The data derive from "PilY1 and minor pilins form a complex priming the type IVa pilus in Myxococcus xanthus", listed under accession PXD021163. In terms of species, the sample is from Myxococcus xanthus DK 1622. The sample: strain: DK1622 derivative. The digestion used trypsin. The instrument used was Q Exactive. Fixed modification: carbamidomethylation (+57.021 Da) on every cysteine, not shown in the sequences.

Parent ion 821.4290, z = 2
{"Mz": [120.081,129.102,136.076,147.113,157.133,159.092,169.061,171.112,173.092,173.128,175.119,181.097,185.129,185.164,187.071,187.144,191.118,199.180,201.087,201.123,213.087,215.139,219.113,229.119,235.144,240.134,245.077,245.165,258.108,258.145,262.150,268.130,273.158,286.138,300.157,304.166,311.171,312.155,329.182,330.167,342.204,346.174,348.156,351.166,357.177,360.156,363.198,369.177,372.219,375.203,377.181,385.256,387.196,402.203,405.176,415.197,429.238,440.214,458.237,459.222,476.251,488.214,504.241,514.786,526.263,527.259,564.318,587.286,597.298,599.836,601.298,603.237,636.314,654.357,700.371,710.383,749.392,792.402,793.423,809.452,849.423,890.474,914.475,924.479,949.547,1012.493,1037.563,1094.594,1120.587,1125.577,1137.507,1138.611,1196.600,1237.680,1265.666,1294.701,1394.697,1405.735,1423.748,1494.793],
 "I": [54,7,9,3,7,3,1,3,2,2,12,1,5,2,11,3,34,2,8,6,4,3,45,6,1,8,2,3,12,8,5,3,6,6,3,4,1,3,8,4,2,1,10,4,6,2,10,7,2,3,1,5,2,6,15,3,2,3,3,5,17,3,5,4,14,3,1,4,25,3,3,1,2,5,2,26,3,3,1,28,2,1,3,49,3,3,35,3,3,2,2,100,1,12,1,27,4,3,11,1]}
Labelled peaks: 175.119 y1, 262.150 y2, 363.198 y3, 526.263 y4, 597.298 y5, 710.383 y6, 809.452 y7, 924.479 y8, 1037.563 y9, 1138.611 y10, 1237.680 y11, 1294.701 y12, 1423.748 y13, 1494.793 y14, 219.113 b2, 348.156 b3, 405.176 b4, 504.241 b5, 346.174 y3-NH3, 1405.735 y13-H2O, 587.286 b6-H2O, 700.371 b7-H2O, 191.118 a2, 377.181 a4, 476.251 a5, 157.133 internal LA-CO, 169.061 internal EG-H2O, 173.092 internal AE-CO, 173.128 internal VT-CO, 185.129 internal LA, 187.071 internal EG, 187.144 internal TL-CO, 201.087 internal AE, 201.123 internal VT, 215.139 internal TL, 229.119 internal LD, 240.134 internal GVT-H2O, 258.108 internal AEG, 258.145 internal GVT, 268.130 internal EGV-H2O, 286.138 internal EGV, 312.155 internal TLD-H2O, 330.167 internal TLD, 357.177 internal AEGV, 429.238 internal VTLD, 120.081 immonium F, 136.076 immonium Y
Assignment: FAEGVTLDVLAYTSR 99%
Mods: none | Molecular formula: C74H116N18O24 | Monoisotopic mass: 1640.8410 Da | Error: +1.5 ppm | Bond coverage: 14 of 14 | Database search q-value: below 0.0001 | Source protein: 3-hydroxyacyl-CoA dehydrogenase (MXAN_5136, Q1D233) | Order not fixed by the main ion series: none